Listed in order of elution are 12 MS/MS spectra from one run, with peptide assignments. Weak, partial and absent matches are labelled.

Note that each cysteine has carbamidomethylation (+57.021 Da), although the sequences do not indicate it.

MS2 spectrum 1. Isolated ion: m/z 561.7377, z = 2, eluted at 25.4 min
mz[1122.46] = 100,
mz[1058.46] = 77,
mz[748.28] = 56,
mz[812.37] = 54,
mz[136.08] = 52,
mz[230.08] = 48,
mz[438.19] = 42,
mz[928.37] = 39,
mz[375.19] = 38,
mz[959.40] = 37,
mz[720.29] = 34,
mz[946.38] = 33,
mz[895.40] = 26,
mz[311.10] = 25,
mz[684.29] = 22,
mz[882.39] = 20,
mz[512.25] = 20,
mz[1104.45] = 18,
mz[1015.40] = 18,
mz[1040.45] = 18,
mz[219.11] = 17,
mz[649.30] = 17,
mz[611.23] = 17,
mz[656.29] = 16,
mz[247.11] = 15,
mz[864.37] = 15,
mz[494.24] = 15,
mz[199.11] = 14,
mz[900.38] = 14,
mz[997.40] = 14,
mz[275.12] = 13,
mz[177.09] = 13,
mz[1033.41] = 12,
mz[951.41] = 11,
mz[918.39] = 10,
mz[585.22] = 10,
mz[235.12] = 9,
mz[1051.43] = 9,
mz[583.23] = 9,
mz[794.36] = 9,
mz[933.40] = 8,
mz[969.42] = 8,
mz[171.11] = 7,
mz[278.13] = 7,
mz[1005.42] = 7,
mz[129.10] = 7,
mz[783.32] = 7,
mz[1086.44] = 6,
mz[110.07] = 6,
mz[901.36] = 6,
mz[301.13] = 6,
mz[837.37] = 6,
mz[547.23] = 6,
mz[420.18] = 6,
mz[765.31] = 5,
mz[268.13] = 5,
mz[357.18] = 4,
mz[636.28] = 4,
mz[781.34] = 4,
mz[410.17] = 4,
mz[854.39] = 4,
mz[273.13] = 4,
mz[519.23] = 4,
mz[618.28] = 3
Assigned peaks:
| m/z | ion |
|---|---|
| 177.09 | y2 +SA |
| 278.13 | y3 +T |
| 375.19 | y4 +P |
| 512.25 | y5 +H |
| 649.30 | y6 +H |
| 812.37 | y7 +Y |
| 959.40 | y8 +M[Oxidation] |
| 311.10 | b2 +YM[Oxidation] |
| 611.23 | b4 +YH |
| 748.28 | b5 +H |
| 946.38 | b7 +PT |
| 1033.41 | b8 +S |
| 357.18 | y4-H2O |
| 494.24 | y5-H2O |
| 794.36 | y7-H2O |
| 895.40 | y8-CH4SO |
| 247.11 | b2-CH4SO |
| 410.17 | b3-CH4SO |
| 547.23 | b4-CH4SO |
| 684.29 | b5-CH4SO |
| 781.34 | b6-CH4SO |
| 882.39 | b7-CH4SO |
| 928.37 | b7-H2O |
| 969.42 | b8-CH4SO |
| 1015.40 | b8-H2O |
| 583.23 | a4 |
| 720.29 | a5 |
| 918.39 | a7 |
| 1005.42 | a8 |
| 1122.46 | parent |
| 171.11 | internal-PT-CO |
| 199.11 | internal-PT |
| 235.12 | internal-HP |
| 273.13 | internal-YH-CO |
| 275.12 | internal-HH |
| 301.13 | internal-YH |
| 438.19 | internal-YHH |
| 585.22 | internal-M[Oxidation]YHH |
| 110.07 | imm(H) |
| 136.08 | imm(Y) |
Best match: YM[Oxidation]YHHPTSA
ID confidence: 0.99
Molecular formula: C50H67N13O15S; Calculated mass: 1121.4600 Da; Error: +0.7 ppm; Explained intensity: 72%; Protein: Plexin domain-containing protein 2 (PLXDC2, Q6UX71); Precursor neutral mass: 1121.461 Da; Residues whose order the peaks leave open: none

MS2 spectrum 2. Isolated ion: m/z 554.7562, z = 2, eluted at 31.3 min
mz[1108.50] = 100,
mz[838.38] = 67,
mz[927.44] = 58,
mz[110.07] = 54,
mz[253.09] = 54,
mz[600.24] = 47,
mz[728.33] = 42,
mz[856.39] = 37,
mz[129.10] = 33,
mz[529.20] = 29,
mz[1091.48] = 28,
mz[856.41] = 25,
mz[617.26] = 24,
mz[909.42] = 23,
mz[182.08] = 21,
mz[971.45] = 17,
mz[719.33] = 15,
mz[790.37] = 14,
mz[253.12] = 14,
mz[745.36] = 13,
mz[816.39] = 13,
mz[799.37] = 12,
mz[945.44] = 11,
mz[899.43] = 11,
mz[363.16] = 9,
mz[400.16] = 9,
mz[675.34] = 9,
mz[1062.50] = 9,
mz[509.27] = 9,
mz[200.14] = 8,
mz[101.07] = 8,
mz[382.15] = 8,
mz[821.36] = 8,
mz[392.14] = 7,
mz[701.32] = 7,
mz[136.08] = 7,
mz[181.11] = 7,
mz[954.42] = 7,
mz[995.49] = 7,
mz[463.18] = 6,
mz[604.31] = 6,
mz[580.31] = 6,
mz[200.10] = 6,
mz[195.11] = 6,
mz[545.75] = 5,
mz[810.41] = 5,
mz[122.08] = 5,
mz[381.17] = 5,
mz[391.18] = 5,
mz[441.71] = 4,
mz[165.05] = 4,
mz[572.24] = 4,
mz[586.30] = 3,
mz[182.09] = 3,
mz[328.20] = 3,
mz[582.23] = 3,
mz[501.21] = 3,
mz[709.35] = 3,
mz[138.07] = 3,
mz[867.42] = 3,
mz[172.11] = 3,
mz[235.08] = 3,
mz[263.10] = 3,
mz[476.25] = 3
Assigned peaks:
| m/z | ion |
|---|---|
| 182.08 | y1 +Y |
| 253.12 | y2 +A |
| 381.17 | y3 +Q |
| 509.27 | y4 +K |
| 580.31 | y5 +A |
| 709.35 | y6 +E |
| 856.41 | y7 +F |
| 971.45 | y8 +D |
| 253.09 | b2 +HD |
| 400.16 | b3 +F |
| 529.20 | b4 +E |
| 600.24 | b5 +A |
| 728.33 | b6 +K |
| 856.39 | b7 +Q |
| 927.44 | b8 +A |
| 363.16 | y3-H2O |
| 954.42 | y8-NH3 |
| 235.08 | b2-H2O |
| 382.15 | b3-H2O |
| 582.23 | b5-H2O |
| 838.38 | b7-H2O |
| 909.42 | b8-H2O |
| 501.21 | a4 |
| 572.24 | a5 |
| 899.43 | a8 |
| 545.75 | parent-H2O 2+ |
| 1108.50 | parent |
| 172.11 | internal-QA-CO |
| 200.10 | internal-QA |
| 200.14 | internal-AK |
| 263.10 | internal-DF |
| 328.20 | internal-AKQ |
| 392.14 | internal-DFE |
| 463.18 | internal-DFEA |
| 476.25 | internal-FEAK |
| 101.07 | imm(Q) |
| 110.07 | imm(H) |
| 136.08 | imm(Y) |
Best match: HDFEAKQAY
ID confidence: 0.99
Molecular formula: C50H69N13O16; Calculated mass: 1107.4985 Da; Error: -0.6 ppm; Explained intensity: 74%; Protein: Atrial natriuretic peptide receptor 3 (NPR3, P17342); Precursor neutral mass: 1107.498 Da; Residues whose order the peaks leave open: none

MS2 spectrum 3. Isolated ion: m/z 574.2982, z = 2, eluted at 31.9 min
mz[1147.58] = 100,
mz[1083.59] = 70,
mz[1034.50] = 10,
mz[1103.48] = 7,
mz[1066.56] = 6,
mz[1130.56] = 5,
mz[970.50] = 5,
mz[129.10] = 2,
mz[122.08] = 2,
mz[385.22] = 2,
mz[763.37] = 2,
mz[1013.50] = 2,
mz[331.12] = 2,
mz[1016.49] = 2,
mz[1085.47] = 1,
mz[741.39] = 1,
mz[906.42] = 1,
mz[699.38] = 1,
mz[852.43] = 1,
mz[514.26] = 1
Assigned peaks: none made
Best match: no confident match
Precursor neutral mass: 1146.582 Da

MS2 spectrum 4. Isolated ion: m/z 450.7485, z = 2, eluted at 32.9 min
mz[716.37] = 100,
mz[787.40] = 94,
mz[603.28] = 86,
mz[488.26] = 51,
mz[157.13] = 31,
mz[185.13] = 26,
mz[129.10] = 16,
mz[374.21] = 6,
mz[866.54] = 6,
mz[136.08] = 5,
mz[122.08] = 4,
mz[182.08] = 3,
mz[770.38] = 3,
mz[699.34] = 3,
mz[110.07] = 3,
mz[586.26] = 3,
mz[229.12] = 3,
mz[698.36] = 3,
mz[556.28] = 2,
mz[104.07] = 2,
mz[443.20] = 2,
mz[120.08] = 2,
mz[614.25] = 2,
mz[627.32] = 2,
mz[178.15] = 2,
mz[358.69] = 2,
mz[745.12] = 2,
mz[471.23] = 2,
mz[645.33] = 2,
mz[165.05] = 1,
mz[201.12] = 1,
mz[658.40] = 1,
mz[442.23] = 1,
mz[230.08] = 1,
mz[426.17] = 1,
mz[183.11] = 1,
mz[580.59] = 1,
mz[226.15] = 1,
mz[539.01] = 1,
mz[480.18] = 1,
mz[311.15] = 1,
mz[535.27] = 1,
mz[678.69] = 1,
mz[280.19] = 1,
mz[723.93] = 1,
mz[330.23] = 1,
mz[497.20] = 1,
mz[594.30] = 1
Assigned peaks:
| m/z | ion |
|---|---|
| 374.21 | y4 |
| 488.26 | y5 +N |
| 603.28 | y6 +D |
| 716.37 | y7 +I |
| 358.69 | y7 2+ |
| 787.40 | y8 +A |
| 185.13 | b2 +IA |
| 471.23 | y5-NH3 |
| 586.26 | y6-NH3 |
| 698.36 | y7-H2O |
| 699.34 | y7-NH3 |
| 770.38 | y8-NH3 |
| 157.13 | a2 |
| 442.23 | parent-NH3 2+ |
| 201.12 | internal-ID-CO |
| 229.12 | internal-ID |
| 230.08 | internal-DN |
| 443.20 | internal-DNGR |
Best match: IAIDNGRAA
ID confidence: 0.99
Molecular formula: C37H65N13O13; Calculated mass: 899.4825 Da; Error: -0.0 ppm; Explained intensity: 86%; Protein: Zinc finger CCHC-type and RNA-binding motif-containing protein 1 (ZCRB1, Q8TBF4); Precursor neutral mass: 899.482 Da; Residues whose order the peaks leave open: G6-A9

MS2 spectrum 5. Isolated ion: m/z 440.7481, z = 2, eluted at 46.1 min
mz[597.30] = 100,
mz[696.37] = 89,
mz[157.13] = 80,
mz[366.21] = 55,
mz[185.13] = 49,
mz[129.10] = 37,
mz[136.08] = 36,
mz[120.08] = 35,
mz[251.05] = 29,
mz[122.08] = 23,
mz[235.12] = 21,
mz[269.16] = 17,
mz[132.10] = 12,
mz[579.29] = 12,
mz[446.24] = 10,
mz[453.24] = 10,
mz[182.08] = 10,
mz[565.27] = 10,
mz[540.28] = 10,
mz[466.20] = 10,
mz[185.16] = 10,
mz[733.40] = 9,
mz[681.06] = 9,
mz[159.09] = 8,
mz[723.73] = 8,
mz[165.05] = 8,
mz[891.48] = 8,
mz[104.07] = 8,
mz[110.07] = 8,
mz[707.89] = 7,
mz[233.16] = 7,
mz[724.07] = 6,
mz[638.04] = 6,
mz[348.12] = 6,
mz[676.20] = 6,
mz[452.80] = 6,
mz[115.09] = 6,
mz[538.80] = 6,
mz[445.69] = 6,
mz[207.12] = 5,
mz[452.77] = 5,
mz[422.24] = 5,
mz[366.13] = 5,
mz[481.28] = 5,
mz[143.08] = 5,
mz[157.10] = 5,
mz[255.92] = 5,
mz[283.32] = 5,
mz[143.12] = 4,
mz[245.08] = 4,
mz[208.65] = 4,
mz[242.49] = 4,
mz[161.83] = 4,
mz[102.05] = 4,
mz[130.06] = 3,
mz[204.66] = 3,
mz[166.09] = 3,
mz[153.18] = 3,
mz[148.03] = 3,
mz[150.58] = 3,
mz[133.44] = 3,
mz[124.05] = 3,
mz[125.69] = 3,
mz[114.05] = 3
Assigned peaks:
| m/z | ion |
|---|---|
| 132.10 | y1 +L |
| 269.16 | y2 +H |
| 366.21 | y3 +P |
| 453.24 | y4 +S |
| 540.28 | y5 +S |
| 597.30 | y6 +G |
| 696.37 | y7 +V |
| 185.13 | b2 +AL |
| 579.29 | y6-H2O |
| 157.13 | a2 |
| 129.10 | internal-VG-CO |
| 157.10 | internal-VG |
| 207.12 | internal-PH-CO |
| 235.12 | internal-PH |
| 110.07 | imm(H) |
Best match: ALVGSSPHL
ID confidence: 0.99
Molecular formula: C39H65N11O12; Calculated mass: 879.4814 Da; Error: +0.3 ppm; Explained intensity: 57%; Protein: Zinc finger BED domain-containing protein 4 (ZBED4, O75132); Precursor neutral mass: 879.482 Da; Residues whose order the peaks leave open: A1-L2

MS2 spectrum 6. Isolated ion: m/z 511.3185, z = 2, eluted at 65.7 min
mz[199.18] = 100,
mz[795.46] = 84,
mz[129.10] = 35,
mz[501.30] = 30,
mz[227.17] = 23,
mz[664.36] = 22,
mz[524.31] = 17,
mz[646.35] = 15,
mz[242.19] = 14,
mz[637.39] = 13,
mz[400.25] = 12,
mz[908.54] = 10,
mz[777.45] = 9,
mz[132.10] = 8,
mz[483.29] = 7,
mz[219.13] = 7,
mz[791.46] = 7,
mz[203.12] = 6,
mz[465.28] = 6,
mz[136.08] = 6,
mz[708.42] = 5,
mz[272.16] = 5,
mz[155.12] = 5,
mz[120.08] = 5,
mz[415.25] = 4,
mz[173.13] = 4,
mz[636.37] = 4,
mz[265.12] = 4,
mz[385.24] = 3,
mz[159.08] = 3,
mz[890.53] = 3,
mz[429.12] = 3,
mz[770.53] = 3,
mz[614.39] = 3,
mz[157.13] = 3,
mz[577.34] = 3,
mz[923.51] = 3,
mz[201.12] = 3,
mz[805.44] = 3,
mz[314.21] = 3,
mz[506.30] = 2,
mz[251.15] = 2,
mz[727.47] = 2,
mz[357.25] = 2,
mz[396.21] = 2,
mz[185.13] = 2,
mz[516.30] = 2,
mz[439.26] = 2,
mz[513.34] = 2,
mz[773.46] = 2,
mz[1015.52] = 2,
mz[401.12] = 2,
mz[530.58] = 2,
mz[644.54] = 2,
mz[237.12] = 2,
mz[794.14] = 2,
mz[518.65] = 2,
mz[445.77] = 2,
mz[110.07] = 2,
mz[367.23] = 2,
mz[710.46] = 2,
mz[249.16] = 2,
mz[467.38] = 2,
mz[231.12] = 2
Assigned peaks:
| m/z | ion |
|---|---|
| 132.10 | y1 +L |
| 396.21 | y3 +TY |
| 524.31 | y4 +K |
| 637.39 | y5 +L |
| 708.42 | y6 +A |
| 795.46 | y7 +S |
| 908.54 | y8 +I |
| 227.17 | b2 +II |
| 314.21 | b3 +S |
| 385.24 | b4 +A |
| 727.47 | b7 +LKT |
| 890.53 | b8 +Y |
| 445.77 | b8 2+ |
| 506.30 | y4-H2O |
| 777.45 | y7-H2O |
| 367.23 | b4-H2O |
| 199.18 | a2 |
| 357.25 | a4 |
| 157.13 | internal-AL-CO |
| 159.08 | internal-SA |
| 173.13 | internal-IS-CO |
| 185.13 | internal-AL |
| 201.12 | internal-IS |
| 237.12 | internal-TY-CO |
| 242.19 | internal-LK |
| 265.12 | internal-TY |
| 272.16 | internal-ISA |
| 400.25 | internal-SALK |
| 136.08 | imm(Y) |
Best match: IISALKTYL
ID confidence: 0.99
Molecular formula: C49H84N10O13; Calculated mass: 1020.6219 Da; Error: +0.5 ppm; Explained intensity: 64%; Protein: Prostaglandin E synthase 2 (PTGES2, Q9H7Z7); Precursor neutral mass: 1020.622 Da; Residues whose order the peaks leave open: none

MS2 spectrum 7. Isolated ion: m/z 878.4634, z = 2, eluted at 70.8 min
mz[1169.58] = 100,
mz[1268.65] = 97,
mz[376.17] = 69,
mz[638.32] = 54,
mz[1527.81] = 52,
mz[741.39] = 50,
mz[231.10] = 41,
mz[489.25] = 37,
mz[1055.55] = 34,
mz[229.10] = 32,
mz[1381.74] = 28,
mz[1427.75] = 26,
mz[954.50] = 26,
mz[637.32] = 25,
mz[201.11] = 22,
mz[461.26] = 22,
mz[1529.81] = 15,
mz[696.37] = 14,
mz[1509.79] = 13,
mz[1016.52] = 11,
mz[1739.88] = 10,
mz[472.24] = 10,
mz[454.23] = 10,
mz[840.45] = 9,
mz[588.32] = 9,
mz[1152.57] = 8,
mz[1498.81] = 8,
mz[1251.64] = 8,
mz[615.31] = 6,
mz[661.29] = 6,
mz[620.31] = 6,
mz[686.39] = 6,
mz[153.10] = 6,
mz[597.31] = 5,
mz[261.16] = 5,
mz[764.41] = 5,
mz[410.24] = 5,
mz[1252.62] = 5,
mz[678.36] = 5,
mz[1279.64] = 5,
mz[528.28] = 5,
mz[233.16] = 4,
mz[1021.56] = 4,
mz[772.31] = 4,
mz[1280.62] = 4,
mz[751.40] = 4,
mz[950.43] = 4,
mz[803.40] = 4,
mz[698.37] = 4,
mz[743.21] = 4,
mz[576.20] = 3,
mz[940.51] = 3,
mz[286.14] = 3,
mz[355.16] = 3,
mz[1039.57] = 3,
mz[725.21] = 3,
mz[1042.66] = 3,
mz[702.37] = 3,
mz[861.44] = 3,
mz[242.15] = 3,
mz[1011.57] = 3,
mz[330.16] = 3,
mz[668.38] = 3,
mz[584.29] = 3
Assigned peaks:
| m/z | ion |
|---|---|
| 1527.81 | y14 |
| 764.41 | y14 2+ |
| 229.10 | b2 +PM |
| 376.17 | b3 +F |
| 489.25 | b4 +I |
| 588.32 | b5 +V |
| 702.37 | b6 +N |
| 803.40 | b7 +T |
| 1016.52 | b9 +NV |
| 1427.75 | b13 |
| 1509.79 | b14-NH3 |
| 201.11 | a2 |
| 461.26 | a4 |
Best match: PMFIVNTNVPRASVPD-[Amidated]
ID confidence: 0.85
Close rivals: something unlisted 0.15
Molecular formula: C78H126N22O22S; Calculated mass: 1754.9138 Da; Error: -0.9 ppm; Explained intensity: 31%; Protein: Macrophage migration inhibitory factor (MIF, P14174); Precursor neutral mass: 1754.912 Da; Residues whose order the peaks leave open: P1-M2, N8-V9, P10-S13, V14-D16

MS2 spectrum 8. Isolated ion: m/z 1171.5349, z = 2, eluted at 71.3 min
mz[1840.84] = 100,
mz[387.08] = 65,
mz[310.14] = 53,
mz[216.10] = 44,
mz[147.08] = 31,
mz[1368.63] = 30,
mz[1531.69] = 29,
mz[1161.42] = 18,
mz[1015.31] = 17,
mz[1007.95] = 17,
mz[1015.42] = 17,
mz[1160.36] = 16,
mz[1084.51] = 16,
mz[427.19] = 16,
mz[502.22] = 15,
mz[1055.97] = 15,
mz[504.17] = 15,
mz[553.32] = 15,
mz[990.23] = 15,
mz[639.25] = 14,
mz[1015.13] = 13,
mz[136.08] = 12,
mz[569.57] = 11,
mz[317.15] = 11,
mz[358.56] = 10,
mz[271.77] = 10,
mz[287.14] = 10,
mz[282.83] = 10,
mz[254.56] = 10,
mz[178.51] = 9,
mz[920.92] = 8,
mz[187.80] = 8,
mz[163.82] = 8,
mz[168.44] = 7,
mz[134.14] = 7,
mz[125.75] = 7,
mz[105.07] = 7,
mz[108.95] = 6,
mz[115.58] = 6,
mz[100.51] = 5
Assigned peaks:
| m/z | ion |
|---|---|
| 147.08 | y1 +Q |
| 310.14 | y2 +Y |
| 1368.63 | y11 |
| 1531.69 | y12 +Y |
| 1840.84 | y15 +PPD |
| 920.92 | y15 2+ |
| 216.10 | b2 +SQ |
| 317.15 | b3 +T |
| 502.22 | b5 +QG |
| 427.19 | b4-H2O |
| 1007.95 | b18-H2O 2+ |
| 287.14 | internal-TQG |
| 136.08 | imm(Y) |
Best match: SQTQGPPDYPRFVESVDEYQ
ID confidence: 0.90
Molecular formula: C103H148N26O37; Calculated mass: 2341.0499 Da; Error: +2.3 ppm; Explained intensity: 51%; Protein: Large ribosomal subunit protein mL49 (MRPL49, Q13405); Precursor neutral mass: 2341.055 Da; Residues whose order the peaks leave open: S1-Q2, Q4-G5, P6-D8, P10-E18

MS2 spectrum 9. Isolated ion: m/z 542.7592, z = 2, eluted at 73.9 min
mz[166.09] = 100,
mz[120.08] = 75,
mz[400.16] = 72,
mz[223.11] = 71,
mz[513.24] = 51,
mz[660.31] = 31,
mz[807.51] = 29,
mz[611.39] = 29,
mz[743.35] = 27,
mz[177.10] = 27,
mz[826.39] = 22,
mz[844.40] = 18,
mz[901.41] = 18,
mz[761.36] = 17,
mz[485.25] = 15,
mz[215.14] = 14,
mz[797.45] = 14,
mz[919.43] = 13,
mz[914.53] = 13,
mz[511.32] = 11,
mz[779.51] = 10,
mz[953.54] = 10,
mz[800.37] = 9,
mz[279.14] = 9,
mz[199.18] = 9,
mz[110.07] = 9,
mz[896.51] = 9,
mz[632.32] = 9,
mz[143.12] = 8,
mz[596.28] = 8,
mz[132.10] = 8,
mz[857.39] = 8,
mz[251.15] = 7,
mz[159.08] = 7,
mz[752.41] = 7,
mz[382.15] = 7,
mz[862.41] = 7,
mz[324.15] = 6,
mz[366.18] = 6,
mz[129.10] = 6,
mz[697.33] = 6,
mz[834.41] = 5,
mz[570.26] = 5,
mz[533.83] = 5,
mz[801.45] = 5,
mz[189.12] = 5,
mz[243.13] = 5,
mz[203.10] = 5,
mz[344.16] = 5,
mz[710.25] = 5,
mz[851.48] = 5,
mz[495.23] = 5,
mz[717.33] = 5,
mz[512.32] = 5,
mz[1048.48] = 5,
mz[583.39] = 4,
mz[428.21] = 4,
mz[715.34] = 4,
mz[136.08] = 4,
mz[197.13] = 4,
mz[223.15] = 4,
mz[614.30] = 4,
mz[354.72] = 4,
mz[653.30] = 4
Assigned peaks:
| m/z | ion |
|---|---|
| 166.09 | y1 +F |
| 223.11 | y2 +G |
| 324.15 | y3 +T |
| 400.16 | b3 +FDH |
| 513.24 | b4 +I |
| 660.31 | b5 +F |
| 761.36 | b6 +T |
| 862.41 | b7 +T |
| 919.43 | b8 +G |
| 382.15 | b3-H2O |
| 495.23 | b4-H2O |
| 743.35 | b6-H2O |
| 844.40 | b7-H2O |
| 901.41 | b8-H2O |
| 485.25 | a4 |
| 632.32 | a5 |
| 834.41 | a7 |
| 159.08 | internal-TG |
| 203.10 | internal-TT |
| 223.15 | internal-HI-CO |
| 251.15 | internal-HI |
| 366.18 | internal-DHI |
| 110.07 | imm(H) |
| 120.08 | imm(F) |
Best match: FDHIFTTGF
ID confidence: 0.99
Molecular formula: C53H69N11O14; Calculated mass: 1083.5025 Da; Error: +1.2 ppm; Explained intensity: 62%; Protein: TPR and ankyrin repeat-containing protein 1 (TRANK1, O15050); Precursor neutral mass: 1083.504 Da; Residues whose order the peaks leave open: F1-H3

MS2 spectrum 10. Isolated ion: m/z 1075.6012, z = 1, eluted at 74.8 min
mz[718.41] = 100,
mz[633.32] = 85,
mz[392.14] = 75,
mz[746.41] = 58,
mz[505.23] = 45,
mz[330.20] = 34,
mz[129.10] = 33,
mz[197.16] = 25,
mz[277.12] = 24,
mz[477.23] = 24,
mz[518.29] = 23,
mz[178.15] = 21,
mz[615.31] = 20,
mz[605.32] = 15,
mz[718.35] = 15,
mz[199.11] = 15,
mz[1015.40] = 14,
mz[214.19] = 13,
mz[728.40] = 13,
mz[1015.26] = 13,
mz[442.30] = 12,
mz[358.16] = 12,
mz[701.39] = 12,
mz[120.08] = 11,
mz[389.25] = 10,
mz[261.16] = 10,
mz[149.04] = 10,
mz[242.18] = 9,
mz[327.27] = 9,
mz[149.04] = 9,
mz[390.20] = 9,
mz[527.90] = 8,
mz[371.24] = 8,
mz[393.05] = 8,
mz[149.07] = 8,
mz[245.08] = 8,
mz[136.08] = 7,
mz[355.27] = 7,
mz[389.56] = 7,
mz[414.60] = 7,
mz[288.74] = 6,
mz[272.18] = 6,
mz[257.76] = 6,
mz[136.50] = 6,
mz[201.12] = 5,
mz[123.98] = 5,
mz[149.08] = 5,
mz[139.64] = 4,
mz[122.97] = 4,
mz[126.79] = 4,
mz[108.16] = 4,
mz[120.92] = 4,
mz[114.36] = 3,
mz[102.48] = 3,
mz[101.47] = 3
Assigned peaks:
| m/z | ion |
|---|---|
| 330.20 | y3 +PTL |
| 242.18 | b2 +KI |
| 389.25 | b3 +F |
| 518.29 | b4 +E |
| 633.32 | b5 +D |
| 746.41 | b6 +I |
| 615.31 | b5-H2O |
| 728.40 | b6-H2O |
| 214.19 | a2 |
| 605.32 | a5 |
| 718.41 | a6 |
| 358.16 | internal-EDI |
| 390.20 | internal-IFE |
| 392.14 | internal-FED |
| 505.23 | internal-IFED |
| 120.08 | imm(F) |
Best match: KIFEDIPTL
ID confidence: 0.99
Molecular formula: C51H82N10O15; Calculated mass: 1074.5961 Da; Error: -2.0 ppm; Explained intensity: 58%; Protein: Gamma-interferon-inducible protein 16 (IFI16, Q16666); Precursor neutral mass: 1074.594 Da; Residues whose order the peaks leave open: K1-I2, P7-L9

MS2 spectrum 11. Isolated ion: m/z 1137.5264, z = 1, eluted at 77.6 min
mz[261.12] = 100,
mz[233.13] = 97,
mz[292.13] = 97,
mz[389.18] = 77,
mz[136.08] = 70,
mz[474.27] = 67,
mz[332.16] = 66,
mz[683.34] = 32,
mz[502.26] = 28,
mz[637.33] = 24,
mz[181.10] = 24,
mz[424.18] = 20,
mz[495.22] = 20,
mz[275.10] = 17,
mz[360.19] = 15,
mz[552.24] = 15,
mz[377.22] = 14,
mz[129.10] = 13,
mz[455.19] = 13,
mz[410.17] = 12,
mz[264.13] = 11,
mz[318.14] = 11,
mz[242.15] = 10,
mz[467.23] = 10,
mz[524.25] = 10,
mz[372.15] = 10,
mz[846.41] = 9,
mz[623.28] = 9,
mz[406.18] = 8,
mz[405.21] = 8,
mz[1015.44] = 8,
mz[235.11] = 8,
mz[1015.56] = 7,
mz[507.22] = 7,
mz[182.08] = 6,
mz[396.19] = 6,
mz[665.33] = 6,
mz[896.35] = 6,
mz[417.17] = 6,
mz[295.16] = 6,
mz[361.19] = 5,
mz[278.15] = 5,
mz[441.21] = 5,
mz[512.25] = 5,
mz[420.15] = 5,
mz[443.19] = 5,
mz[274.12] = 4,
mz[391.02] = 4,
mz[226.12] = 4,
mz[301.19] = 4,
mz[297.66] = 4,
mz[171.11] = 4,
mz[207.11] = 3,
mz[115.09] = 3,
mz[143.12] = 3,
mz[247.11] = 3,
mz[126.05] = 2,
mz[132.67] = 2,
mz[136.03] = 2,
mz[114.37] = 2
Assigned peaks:
| m/z | ion |
|---|---|
| 182.08 | y1 +Y |
| 295.16 | y2 +L |
| 683.34 | y6 |
| 292.13 | b2 +YQ |
| 455.19 | b3 +Y |
| 552.24 | b4 +P |
| 405.21 | y4-H2O |
| 264.13 | a2 |
| 524.25 | a4 |
| 242.15 | internal-AGL |
| 332.16 | internal-PYA |
| 389.18 | internal-QYP |
| 424.18 | internal-YPY |
| 495.22 | internal-YPYA |
| 502.26 | internal-PYAGL |
| 136.08 | imm(Y) |
Best match: YQYPYAGLY
ID confidence: 0.99
Molecular formula: C57H72N10O15; Calculated mass: 1136.5179 Da; Error: +1.1 ppm; Explained intensity: 46%; Protein: Pleckstrin homology domain-containing family B member 2 (PLEKHB2, Q96CS7); Precursor neutral mass: 1136.519 Da; Residues whose order the peaks leave open: Y1-Q2, Y5-G7

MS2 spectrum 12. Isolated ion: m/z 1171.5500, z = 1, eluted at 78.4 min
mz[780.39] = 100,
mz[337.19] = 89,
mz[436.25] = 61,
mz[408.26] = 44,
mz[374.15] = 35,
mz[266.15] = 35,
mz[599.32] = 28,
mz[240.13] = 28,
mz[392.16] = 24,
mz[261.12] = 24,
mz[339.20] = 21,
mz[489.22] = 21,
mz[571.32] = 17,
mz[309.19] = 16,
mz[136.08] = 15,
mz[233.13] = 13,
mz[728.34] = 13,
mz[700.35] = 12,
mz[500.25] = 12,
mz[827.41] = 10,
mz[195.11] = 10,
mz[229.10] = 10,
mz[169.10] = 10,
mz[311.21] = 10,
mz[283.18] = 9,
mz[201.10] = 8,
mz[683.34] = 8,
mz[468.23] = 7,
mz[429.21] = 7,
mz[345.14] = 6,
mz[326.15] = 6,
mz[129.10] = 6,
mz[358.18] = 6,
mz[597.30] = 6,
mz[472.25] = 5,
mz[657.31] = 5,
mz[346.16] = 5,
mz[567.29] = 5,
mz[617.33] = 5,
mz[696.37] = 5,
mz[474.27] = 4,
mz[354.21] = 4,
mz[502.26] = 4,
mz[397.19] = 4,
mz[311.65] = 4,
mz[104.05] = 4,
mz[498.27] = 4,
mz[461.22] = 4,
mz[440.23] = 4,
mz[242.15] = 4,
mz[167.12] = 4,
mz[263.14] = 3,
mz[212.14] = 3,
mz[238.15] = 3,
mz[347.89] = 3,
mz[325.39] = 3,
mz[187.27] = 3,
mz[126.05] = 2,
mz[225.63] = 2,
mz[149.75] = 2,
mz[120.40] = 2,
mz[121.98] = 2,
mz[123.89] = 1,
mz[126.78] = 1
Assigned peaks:
| m/z | ion |
|---|---|
| 345.14 | y2 +YY |
| 683.34 | y6 |
| 780.39 | y7 +P |
| 229.10 | b2 +MP |
| 392.16 | b3 +Y |
| 489.22 | b4 +P |
| 657.31 | b6 +PA |
| 728.34 | b7 +A |
| 827.41 | b8 +V |
| 201.10 | a2 |
| 461.22 | a4 |
| 700.35 | a7 |
| 240.13 | internal-PAA |
| 242.15 | internal-AAV |
| 266.15 | internal-PPA |
| 337.19 | internal-PPAA |
| 339.20 | internal-PAAV |
| 358.18 | internal-PYP |
| 429.21 | internal-YPPA |
| 436.25 | internal-PPAAV |
| 502.26 | internal-PAAVY |
| 597.30 | internal-PYPPAA |
| 599.32 | internal-PPAAVY |
| 104.05 | imm(M) |
| 136.08 | imm(Y) |
Best match: MPYPPAAVYY
ID confidence: 0.99
Molecular formula: C58H78N10O14S; Calculated mass: 1170.5420 Da; Error: +0.6 ppm; Explained intensity: 64%; Protein: Microtubule organization protein AKNA (AKNA, Q7Z591); Precursor neutral mass: 1170.543 Da; Residues whose order the peaks leave open: M1-P2, P5-A6

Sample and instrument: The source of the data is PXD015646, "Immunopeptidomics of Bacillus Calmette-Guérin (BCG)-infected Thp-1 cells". Experimental condition: organism: Homo sapiens infected with Mycobacterium bovis BCG; strain: THP-1; material: macrophage-like cells (PMA-differentiated); treatment: infection with BCG-GFP; extract: HLA class I-bound peptides (W6/32 immunoprecipitation); fraction: pooled odd HPLC fractions. These are peptides measured without any protease digest. The experiment used Orbitrap Fusion Lumos as its mass spectrometer.